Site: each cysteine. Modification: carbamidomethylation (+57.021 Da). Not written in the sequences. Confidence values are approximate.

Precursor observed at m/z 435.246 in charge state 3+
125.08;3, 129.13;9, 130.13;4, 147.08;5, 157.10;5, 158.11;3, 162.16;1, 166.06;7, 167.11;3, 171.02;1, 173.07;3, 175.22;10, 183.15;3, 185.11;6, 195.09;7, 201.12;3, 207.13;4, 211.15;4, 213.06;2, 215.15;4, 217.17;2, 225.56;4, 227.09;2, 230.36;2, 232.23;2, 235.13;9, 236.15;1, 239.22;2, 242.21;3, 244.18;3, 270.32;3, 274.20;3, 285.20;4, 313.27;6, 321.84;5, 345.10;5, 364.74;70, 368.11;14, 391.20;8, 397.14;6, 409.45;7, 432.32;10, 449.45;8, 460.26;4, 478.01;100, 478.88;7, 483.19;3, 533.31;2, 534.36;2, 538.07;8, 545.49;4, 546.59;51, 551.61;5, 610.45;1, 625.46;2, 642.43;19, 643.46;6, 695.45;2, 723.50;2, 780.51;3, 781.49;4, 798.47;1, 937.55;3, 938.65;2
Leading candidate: DPHGVRPLSLGR, 99%
Theoretical neutral mass: 1302.7157 Da | Matched intensity: 60% | Backbone bonds with an ion: 8 of 11 | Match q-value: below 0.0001 | Taxon: Mycolicibacterium smegmatis | Order taken from the database: D1-P2, S9-G11
Peak annotations:
  157.10 y1-H2O
  175.22 y1
  185.11 a2
  321.84 y6++
  364.74 y10+++
  432.32 y4
  449.45 y8++
  478.01 y9++
  545.49 y5
  546.59 y10++
  642.43 y6
  643.46 y6 13C
  798.47 y7

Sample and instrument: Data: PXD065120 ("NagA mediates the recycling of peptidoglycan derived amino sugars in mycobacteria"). The specimen is from Mycolicibacterium smegmatis. Whole-cell proteomics of Mycobacterium smegmatis wild type and a nagA deletion mutant grown in 7H9 medium to mid-exponential phase. The study asks how loss of the GlcNAc-6-P deacetylase NagA changes cell wall related protein abundance. Peptides were generated by digestion with trypsin. The instrument in this experiment was Orbitrap Fusion. Low-resolution MS/MS; allow 0.5 m/z on fragment masses.